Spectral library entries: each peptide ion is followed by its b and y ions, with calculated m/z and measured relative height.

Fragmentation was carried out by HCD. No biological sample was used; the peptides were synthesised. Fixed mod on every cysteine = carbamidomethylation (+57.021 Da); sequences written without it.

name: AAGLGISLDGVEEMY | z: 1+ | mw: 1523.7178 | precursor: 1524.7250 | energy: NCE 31
mass | rel. int. | annotation
143.081 | 5 | b2
182.081 | 12 | y1
200.103 | 17 | b3
313.122 | 20 | y2
313.187 | 19 | b4
370.208 | 100 | b5
483.293 | 59 | b6
570.325 | 42 | b7
571.207 | 8 | y4
683.409 | 13 | b8
798.436 | 26 | b9
842.324 | 5 | y7
855.457 | 30 | b10
954.525 | 25 | b11
955.408 | 6 | y8
1042.440 | 8 | y9
1212.611 | 12 | b13
1325.629 | 7 | y12
//

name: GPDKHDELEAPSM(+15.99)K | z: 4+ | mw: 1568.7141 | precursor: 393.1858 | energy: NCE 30
mass | rel. int. | annotation
147.113 | 9 | y1
155.081 | 10 | b2
239.620 | 90 | y4^2
270.108 | 3 | b3
294.148 | 13 | y2
325.648 | 6 | b6^2
381.180 | 49 | y3
390.170 | 43 | b7^2
398.203 | 3 | b4
446.712 | 100 | b8^2
478.233 | 85 | y4
511.233 | 96 | b9^2
546.751 | 25 | b10^2
549.270 | 7 | y5
650.289 | 5 | b6
779.332 | 19 | b7
892.416 | 5 | b8
//

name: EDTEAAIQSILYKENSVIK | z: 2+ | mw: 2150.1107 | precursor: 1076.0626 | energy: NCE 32
mass | rel. int. | annotation
147.113 | 22 | y1
245.077 | 24 | b2
260.197 | 49 | y2
346.124 | 23 | b3
359.265 | 6 | y3
446.297 | 15 | y4
475.167 | 23 | b4
546.204 | 49 | b5
560.340 | 23 | y5
617.241 | 100 | b6
689.383 | 44 | y6
730.325 | 39 | b7
767.946 | 20 | y13^2
803.464 | 7 | y14^2
817.478 | 51 | y7
838.983 | 17 | y15^2
858.384 | 7 | b8
945.416 | 8 | b9
954.028 | 15 | y17^2
980.541 | 73 | y8
1011.541 | 6 | y18^2
1093.625 | 81 | y9
1206.709 | 29 | y10
1293.741 | 83 | y11
1421.800 | 85 | y12
1534.884 | 53 | y13
1605.921 | 30 | y14
1676.958 | 7 | y15
//

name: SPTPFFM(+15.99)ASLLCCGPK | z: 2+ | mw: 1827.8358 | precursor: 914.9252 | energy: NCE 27
mass | rel. int. | annotation
185.092 | 13 | b2
244.166 | 4 | y2
286.140 | 12 | b3
301.187 | 9 | y3
383.193 | 3 | b4
461.218 | 7 | y4
530.261 | 6 | b5
621.248 | 17 | y5
650.298 | 6 | y11^2
677.329 | 3 | b6
734.332 | 15 | y6
772.359 | 100 | y13^2
822.883 | 20 | y14^2
847.416 | 12 | y7
871.409 | 3 | y15^2
895.402 | 3 | b8
934.448 | 26 | y8
1005.486 | 28 | y9
1152.521 | 24 | y10
1299.589 | 27 | y11
1446.658 | 7 | y12
1543.711 | 22 | y13
1644.758 | 5 | y14
//